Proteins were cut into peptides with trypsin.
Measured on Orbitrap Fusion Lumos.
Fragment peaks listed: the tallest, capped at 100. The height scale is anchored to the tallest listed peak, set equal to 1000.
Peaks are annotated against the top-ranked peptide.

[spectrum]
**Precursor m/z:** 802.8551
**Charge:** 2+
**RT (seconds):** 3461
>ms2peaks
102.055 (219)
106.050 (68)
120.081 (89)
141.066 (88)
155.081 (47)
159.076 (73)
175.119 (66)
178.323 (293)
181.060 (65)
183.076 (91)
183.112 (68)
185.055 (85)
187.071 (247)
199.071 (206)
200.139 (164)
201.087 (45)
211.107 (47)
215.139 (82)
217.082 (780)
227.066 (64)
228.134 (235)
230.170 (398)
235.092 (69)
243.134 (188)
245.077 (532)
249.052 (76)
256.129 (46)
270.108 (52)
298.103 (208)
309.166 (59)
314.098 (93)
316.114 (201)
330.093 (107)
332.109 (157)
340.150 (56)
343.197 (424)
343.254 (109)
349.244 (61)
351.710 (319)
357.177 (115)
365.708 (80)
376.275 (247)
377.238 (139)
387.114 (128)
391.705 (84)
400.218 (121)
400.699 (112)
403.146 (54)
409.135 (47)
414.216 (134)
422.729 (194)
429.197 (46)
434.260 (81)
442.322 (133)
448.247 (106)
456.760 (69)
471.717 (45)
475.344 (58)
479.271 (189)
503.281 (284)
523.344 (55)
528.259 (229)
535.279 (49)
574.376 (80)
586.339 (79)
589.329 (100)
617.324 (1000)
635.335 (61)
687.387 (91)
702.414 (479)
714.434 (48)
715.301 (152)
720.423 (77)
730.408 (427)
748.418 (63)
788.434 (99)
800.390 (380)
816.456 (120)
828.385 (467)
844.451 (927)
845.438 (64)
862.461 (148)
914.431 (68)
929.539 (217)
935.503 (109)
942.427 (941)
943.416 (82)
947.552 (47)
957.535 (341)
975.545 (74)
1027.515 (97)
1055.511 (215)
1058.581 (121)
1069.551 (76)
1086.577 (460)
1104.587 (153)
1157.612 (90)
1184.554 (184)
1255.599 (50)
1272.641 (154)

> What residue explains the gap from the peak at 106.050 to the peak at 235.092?
Gap 129.042: glutamate (E), residue mass 129.043.

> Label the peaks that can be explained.
102.055 -> E immonium, 106.050 -> y1, 120.081 -> F immonium, 159.076 -> int. AD-CO, 183.076 -> int. EA-H2O, 187.071 -> int. AD, 200.139 -> int. NI-CO, 201.087 -> int. EA, 215.139 -> int. LE-CO, 217.082 -> y2-H2O, 227.066 -> int. DE-H2O, 228.134 -> int. NI, 230.170 -> tag ion, 235.092 -> y2, 243.134 -> int. LE, 245.077 -> int. DE, 298.103 -> int. EAD-H2O, 316.114 -> int. EAD, 332.109 -> y3-H2O, 349.244 -> a1, 357.177 -> int. NLE, 377.238 -> b1, 403.146 -> y4-H2O, 429.197 -> int. LEAD, 434.260 -> b2, 503.281 -> b3-H3PO4, 617.324 -> b4-H3PO4, 715.301 -> b4, 730.408 -> b5-H3PO4, 800.390 -> a5, 828.385 -> b5, 844.451 -> b6-H3PO4, 914.431 -> a6, 942.427 -> b6, 957.535 -> b7-H3PO4, 1027.515 -> a7, 1055.511 -> b7, 1086.577 -> b8-H3PO4, 1157.612 -> b9-H3PO4, 1184.554 -> b8, 1255.599 -> b9, 1272.641 -> b10-H3PO4

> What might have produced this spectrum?
(tmt)-FGS(ph)NINLEADES
Assignment confidence: 0.99
Runners-up: -

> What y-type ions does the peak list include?
y1 and y2.